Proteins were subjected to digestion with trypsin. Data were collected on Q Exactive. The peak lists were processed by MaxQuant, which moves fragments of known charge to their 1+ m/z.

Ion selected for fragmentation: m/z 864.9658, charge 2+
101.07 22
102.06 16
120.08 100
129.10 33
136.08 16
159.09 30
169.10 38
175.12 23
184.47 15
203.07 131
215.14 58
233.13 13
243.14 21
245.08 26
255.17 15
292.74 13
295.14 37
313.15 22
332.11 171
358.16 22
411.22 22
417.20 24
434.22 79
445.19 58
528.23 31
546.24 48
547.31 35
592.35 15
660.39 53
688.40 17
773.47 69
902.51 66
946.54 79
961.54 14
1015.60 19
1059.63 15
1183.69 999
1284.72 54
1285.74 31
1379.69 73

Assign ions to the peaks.
imm(E) 102.06
internal-PA 169.10
y1 175.12
b2 203.07
internal-LT 215.14
internal-EL 243.14
internal-DE 245.08
b3 332.11
internal-DEL 358.16
internal-PALE 411.22
a4 417.20
y4 434.22
b4 445.19
b5-H2O 528.23
b5 546.24
y5 547.31
y11^2+ 592.35
y6 660.39
y7 773.47
y8 902.51
y9 1015.60
y11 1183.69

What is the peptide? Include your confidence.
SDELTPALELIIGAMR, 99%

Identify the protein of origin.
LRRK2 ARM repeat domain-containing protein (Tb06.4M18.580, Q584T5), residues 582 to 597.